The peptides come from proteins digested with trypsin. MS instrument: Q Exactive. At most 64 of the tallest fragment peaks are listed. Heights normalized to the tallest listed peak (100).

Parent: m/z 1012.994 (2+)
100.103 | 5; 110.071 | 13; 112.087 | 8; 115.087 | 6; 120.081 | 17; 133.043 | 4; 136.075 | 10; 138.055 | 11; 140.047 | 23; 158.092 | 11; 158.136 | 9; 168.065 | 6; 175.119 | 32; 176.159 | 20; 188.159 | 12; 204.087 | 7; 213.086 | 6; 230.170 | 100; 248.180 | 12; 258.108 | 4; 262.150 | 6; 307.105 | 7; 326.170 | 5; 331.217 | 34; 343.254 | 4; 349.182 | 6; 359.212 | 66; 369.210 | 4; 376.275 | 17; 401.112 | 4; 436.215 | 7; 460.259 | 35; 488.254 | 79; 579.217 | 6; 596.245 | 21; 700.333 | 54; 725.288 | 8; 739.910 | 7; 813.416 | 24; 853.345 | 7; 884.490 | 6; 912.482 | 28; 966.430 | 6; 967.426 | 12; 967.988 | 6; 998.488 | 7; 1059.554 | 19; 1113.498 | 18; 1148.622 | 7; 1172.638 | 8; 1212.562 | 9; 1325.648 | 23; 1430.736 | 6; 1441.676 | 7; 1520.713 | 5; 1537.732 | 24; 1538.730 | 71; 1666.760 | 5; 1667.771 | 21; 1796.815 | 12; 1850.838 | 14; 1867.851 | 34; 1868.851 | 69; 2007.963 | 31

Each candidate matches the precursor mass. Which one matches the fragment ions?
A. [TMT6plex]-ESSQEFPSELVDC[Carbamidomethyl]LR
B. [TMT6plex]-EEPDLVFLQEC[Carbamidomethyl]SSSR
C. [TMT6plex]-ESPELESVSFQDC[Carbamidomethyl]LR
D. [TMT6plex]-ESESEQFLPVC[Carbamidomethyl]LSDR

B.

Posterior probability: 99%
Peak identities: 112.087: immonium R-NH3; 120.081: immonium F; 133.043: immonium C(cam); 158.092: y1-NH3+; 175.119: y1+; 213.086: internal PD; 230.170: intact tag; 258.108: internal QE; 262.150: y2+; 326.170: internal PDL; 331.217: a1+; 349.182: y3+; 359.212: b1+; 436.215: y4+; 460.259: a2+; 488.254: b2+; 579.217: y5-NH3+; 596.245: y5+; 700.333: b4+; 725.288: y6+; 813.416: b5+; 853.345: y7+; 884.490: a6+; 912.482: b6+; 966.430: y8+; 1059.554: b7+; 1113.498: y9+; 1172.638: b8+; 1212.562: y10+; 1325.648: y11+; 1520.713: y13-NH3+; 1537.732: y13+; 1666.760: y14+